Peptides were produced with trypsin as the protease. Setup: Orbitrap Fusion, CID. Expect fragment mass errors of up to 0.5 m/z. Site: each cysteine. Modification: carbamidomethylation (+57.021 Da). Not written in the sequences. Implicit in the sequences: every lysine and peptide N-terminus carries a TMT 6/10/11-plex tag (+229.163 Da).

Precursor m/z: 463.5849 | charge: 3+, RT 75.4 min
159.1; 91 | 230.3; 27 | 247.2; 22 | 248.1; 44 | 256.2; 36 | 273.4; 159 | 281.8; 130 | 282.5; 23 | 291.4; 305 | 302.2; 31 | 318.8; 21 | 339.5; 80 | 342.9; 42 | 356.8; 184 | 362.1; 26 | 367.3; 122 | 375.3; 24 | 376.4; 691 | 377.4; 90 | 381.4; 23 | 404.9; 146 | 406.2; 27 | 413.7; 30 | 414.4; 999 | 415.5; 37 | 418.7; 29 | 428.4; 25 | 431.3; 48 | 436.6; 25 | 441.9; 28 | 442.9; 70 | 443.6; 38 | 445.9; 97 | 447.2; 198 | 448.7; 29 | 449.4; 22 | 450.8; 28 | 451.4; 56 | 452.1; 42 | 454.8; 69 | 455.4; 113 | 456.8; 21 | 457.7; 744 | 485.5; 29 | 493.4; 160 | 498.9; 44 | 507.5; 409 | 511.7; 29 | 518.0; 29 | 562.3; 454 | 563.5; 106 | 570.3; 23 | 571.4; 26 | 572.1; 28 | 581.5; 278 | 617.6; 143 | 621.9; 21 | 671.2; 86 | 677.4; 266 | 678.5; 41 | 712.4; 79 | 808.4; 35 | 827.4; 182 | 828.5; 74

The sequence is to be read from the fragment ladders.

For precursor m/z 463.5849 and charge 3+: neutral mass 1387.733 Da.

y ladder, starting at 19.018 for water plus a proton, read from the C-terminus:
y1 376.4: +357.4 = K(+229.16)
y2 562.3: +185.9 = W
y3 677.4: +115.1 = D
y4 808.4: +131.0 = M
What is left from the last y ion to MH+: 580.3 = a stretch of undetermined residues

Reading the b ions from the N-terminus, with a proton (1.007) as the start:
b1 367.3: +366.3 = H with the terminal +229.16
b? 712.4: +345.1 = a stretch of undetermined residues
b? 827.4: +115.0 = D
The whole peptide (MH+ - H2O) lies 543.3 above the last b ion, matching a gap (could be K(+229.16) + W, in either order)

b 367.3 plus y 808.4 differs from the neutral mass plus two protons by 214.0 = a gap (could be D + V, or L/I + T, in either order)

So far the sequence reads H[214.0]MDWK, with masses in place of the unread parts.

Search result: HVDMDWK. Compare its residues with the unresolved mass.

214.0: VD, 214.095 by calculation
Peptide mass: 1387.732 Da (calculated).

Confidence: probable
Peak assignments: immonium W at 159.1, y(2) 2+ at 281.8, b(3) 2+ at 291.4, b(4) 2+ at 356.8, b(1) at 367.3, y(1) at 376.4, y(1) iso1 at 377.4, y(4) 2+ at 404.9, b(5) 2+ at 414.4, prec-H2O 3+ at 457.7, b(6) 2+ at 507.5, y(2) at 562.3, y(2) iso1 at 563.5, y(3) at 677.4, y(3) iso1 at 678.5, b(4) at 712.4, y(4) at 808.4, b(5) at 827.4, b(5) iso1 at 828.5